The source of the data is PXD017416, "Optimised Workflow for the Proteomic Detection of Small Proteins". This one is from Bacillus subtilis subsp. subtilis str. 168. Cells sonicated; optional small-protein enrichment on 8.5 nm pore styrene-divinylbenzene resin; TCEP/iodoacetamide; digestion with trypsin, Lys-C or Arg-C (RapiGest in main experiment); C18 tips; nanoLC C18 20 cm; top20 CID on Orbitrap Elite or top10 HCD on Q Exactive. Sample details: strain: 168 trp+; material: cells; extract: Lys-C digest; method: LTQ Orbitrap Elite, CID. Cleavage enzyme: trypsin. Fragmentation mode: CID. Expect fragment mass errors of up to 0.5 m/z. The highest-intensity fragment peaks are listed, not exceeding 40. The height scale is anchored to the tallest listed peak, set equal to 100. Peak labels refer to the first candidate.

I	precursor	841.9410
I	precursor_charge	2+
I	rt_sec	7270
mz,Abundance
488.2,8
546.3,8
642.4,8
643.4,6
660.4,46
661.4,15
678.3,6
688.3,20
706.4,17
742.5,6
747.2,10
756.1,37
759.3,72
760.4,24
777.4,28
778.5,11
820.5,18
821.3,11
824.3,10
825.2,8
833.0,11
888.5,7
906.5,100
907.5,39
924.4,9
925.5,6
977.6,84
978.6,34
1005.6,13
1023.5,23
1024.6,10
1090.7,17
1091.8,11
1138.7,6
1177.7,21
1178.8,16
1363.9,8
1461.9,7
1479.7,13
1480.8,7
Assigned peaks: 546.3 [y5]; 660.4 [y6 +N]; 906.5 [y8 +FV]; 977.6 [y9 +A]; 1090.7 [y10 +L]; 1177.7 [y11 +S]; 1363.9 [y13 +GE]; 756.1 [y14²⁺ +F]; 706.4 [b7]; 777.4 [b8 +A]; 924.4 [b9 +F]; 1023.5 [b10 +V]; 1479.7 [b14]; 642.4 [y6-H2O]; 742.5 [y7-NH3]; 888.5 [y8-H2O]; 488.2 [b5-H2O]; 688.3 [b7-H2O]; 1005.6 [b10-H2O]; 1461.9 [b14-H2O]; 678.3 [a7]; 759.3 [y7 or b8-H2O]; 833.0 [parent-H2O²⁺]; 661.4 [y6 iso1]; 778.5 [b8 iso1]; 907.5 [y8 iso1]; 925.5 [b9 iso1]; 978.6 [y9 iso1]; 1024.6 [b10 iso1]; 1091.8 [y10 iso1]; 1178.8 [y11 iso1]; 1480.8 [b14 iso1]
Proposed sequence: TAFGESLAFVNTQLGK
P(correct): 99%
PTMs: none
Calculated mass: 1681.8675 Da
Matched intensity: 89%
Backbone bonds with an ion: 10 of 15
Protein: 1-pyrroline-5-carboxylate dehydrogenase (rocA, P39634)
Protein positions: 20-35
Order taken from the database: T1-A2, G4-E5, T12-L14, G15-K16